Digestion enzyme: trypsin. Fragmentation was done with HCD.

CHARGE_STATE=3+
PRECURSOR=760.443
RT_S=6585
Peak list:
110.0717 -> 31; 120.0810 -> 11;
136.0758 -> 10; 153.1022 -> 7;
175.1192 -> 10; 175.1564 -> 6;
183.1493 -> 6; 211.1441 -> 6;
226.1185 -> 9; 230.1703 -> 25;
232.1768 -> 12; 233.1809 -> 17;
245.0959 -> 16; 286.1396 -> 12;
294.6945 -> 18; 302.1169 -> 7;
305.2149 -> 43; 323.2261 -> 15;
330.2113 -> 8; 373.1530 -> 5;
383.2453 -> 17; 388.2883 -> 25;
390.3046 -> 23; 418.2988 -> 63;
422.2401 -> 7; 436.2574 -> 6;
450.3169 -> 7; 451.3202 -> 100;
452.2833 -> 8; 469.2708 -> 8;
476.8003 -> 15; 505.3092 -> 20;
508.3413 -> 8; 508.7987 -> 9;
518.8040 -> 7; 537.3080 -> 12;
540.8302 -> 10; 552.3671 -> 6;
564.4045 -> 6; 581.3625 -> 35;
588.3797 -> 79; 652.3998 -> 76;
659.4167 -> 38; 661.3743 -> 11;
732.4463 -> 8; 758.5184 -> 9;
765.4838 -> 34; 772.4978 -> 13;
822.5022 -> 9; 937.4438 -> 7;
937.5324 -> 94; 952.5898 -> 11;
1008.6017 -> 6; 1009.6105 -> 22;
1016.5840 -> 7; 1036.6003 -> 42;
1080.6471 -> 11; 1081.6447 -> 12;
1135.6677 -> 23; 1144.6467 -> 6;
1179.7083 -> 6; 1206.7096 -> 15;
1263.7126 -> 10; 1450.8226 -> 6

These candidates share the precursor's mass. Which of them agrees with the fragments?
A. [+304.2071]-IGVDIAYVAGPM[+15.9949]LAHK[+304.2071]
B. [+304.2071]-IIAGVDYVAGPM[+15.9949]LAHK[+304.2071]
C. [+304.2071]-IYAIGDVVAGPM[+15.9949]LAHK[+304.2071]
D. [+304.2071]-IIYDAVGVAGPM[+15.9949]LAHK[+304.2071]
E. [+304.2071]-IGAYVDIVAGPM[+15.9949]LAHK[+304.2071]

(C)
Matched b and y ions stand at 15 for A, 16 for B, 19 for C, 15 for D and 15 for E.

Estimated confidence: 0.98
Labelled peaks: imm. H (110.0717), imm. Y (136.0758), int(AGP) (226.1185), int(PM[+15.9949]) (245.0959), int(IGD) (286.1396), y2(2+) (294.6945), int(GPM[+15.9949]) (302.1169), tag ion (305.2149), y3(2+) (330.2113), int(AGPM[+15.9949]) (373.1530), a1 (390.3046), b1 (418.2988), y1 (451.3202), y6-CH4SO(2+) (476.8003), y7-CH4SO(2+) (505.3092), y6(2+) (508.7987), y7(2+) (537.3080), b2 (581.3625), y2 (588.3797), b3 (652.3998), y3 (659.4167), b4 (765.4838), y4 (772.4978), b5 (822.5022), b6 (937.5324), y6-CH4SO (952.5898), a7 (1008.6017), y7-CH4SO (1009.6105), y6 (1016.5840), b7 (1036.6003), y8-CH4SO (1080.6471), y8-CH4SO iso1 (1081.6447), b8 (1135.6677), y8 (1144.6467), b9 (1206.7096)